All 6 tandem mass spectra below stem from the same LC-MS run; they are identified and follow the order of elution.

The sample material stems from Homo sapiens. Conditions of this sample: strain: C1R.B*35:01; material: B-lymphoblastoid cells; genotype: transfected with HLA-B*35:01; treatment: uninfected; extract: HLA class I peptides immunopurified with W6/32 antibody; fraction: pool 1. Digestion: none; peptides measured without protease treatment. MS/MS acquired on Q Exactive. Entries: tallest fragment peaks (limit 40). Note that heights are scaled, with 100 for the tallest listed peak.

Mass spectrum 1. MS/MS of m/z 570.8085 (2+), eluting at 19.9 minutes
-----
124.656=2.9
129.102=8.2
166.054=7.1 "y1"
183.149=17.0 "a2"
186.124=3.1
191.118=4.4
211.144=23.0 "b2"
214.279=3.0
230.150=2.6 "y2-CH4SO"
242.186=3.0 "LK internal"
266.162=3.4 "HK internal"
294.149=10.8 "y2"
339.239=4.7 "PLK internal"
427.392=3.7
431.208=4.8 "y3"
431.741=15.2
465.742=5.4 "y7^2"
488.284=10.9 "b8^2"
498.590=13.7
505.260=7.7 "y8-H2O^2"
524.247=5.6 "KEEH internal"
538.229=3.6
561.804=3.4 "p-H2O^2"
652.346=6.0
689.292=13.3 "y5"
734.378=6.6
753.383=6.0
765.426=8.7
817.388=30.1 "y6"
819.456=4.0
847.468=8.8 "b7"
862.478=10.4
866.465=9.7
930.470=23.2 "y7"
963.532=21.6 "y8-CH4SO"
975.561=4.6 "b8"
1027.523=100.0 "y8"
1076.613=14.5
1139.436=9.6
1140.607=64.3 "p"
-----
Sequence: LPLKEEHKM(ox)
Probability correct: 99%
Competing matches: none close
Error: +1.4 ppm
Backbone bonds with an ion: 7 of 8
Neutral mass: 1139.602 Da
Residues whose order the peaks leave open: none

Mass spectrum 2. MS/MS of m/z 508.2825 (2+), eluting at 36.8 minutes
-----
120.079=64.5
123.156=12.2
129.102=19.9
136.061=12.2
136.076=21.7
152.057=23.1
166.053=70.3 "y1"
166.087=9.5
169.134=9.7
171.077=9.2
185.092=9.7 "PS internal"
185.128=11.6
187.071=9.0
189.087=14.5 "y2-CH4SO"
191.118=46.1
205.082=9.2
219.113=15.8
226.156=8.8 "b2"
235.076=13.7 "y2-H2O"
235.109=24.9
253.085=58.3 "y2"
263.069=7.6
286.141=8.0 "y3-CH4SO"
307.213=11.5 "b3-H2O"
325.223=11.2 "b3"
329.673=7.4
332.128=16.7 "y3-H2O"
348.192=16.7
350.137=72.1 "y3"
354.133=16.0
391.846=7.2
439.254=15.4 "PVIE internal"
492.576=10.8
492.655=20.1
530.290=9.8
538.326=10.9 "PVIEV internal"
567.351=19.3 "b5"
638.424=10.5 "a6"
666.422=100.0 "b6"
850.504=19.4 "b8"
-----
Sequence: KPVIEVPSM(ox)
Probability correct: 99%
Competing matches: none close
Error: +8.3 ppm
Backbone bonds with an ion: 6 of 8
Neutral mass: 1014.550 Da
Residues whose order the peaks leave open: K1-P2, I4-E5

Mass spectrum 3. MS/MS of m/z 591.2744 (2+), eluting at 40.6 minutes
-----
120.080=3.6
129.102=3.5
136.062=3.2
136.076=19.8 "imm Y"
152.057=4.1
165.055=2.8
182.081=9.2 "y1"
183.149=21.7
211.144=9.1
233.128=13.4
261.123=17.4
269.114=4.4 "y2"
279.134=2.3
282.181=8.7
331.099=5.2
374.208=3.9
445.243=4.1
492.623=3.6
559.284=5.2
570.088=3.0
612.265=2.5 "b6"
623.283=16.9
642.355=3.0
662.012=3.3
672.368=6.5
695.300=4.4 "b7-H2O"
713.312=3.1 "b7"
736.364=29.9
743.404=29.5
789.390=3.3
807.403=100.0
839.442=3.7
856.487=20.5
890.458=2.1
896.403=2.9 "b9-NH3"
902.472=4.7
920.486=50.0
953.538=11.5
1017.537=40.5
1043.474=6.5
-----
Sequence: NPEEAATVTSY
Probability correct: 90%
Competing matches: none close
Error: +8.0 ppm
Backbone bonds with an ion: 4 of 10
Neutral mass: 1180.534 Da
Residues whose order the peaks leave open: N1-A6, V8-T9
Likely also present: YPIALTRAEM(ox) (2+), giving b2 261.123, b3 374.208, b4 445.243, y5 623.283, y6 736.364, y7 807.403, y8 920.486, y9 1017.537

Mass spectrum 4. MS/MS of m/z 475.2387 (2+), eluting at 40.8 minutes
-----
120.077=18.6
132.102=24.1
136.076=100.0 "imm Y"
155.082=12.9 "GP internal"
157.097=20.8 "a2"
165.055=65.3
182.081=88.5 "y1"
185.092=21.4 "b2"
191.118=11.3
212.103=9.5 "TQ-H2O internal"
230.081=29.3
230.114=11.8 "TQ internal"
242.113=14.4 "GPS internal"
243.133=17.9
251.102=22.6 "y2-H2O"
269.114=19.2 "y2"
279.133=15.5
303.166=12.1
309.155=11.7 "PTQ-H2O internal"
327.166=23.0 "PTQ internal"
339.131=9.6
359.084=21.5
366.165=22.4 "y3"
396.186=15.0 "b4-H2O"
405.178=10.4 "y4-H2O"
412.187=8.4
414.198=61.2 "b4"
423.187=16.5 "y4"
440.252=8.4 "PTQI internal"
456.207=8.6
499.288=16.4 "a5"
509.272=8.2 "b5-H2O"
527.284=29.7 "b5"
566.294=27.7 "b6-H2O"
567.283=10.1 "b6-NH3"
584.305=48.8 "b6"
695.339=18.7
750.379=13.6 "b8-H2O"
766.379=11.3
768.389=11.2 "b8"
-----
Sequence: SPTQIGPSY
Probability correct: 98%
Competing matches: none close
Error: +8.0 ppm
Backbone bonds with an ion: 6 of 8
Neutral mass: 948.463 Da
Residues whose order the peaks leave open: S1-P2, T3-Q4

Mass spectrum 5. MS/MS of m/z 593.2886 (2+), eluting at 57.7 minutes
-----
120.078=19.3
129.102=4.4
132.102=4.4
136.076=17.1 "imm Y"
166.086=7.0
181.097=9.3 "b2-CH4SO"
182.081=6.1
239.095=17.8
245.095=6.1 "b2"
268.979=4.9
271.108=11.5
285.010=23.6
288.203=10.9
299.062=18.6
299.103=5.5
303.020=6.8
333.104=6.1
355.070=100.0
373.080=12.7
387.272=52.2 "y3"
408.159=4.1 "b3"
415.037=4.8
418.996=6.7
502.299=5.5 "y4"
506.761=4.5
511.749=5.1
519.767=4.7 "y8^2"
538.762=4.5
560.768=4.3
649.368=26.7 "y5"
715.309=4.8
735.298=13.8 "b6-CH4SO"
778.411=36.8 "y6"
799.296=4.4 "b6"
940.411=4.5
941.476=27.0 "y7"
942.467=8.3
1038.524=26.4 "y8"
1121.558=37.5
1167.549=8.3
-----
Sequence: M(ox)PYEFDIRV
Probability correct: 99%
Competing matches: none close
Error: +7.6 ppm
Backbone bonds with an ion: 6 of 8
Neutral mass: 1184.563 Da
Residues whose order the peaks leave open: I7-V9

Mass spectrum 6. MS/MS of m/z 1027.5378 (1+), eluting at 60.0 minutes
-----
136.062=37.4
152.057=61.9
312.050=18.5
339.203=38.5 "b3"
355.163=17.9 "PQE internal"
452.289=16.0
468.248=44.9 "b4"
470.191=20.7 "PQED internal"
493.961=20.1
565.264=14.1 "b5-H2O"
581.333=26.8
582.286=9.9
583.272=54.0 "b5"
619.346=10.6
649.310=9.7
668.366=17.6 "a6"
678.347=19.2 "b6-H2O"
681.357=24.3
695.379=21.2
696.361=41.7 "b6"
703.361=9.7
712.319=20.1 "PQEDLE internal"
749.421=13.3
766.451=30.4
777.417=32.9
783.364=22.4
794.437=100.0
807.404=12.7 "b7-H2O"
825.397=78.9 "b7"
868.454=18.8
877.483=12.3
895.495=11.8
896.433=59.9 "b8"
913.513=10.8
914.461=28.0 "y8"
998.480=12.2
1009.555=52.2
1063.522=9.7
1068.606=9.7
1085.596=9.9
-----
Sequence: LPQEDLEAL
Probability correct: 99%
Competing matches: none close
Error: +7.0 ppm
Backbone bonds with an ion: 7 of 8
Neutral mass: 1026.531 Da
Residues whose order the peaks leave open: P2-Q3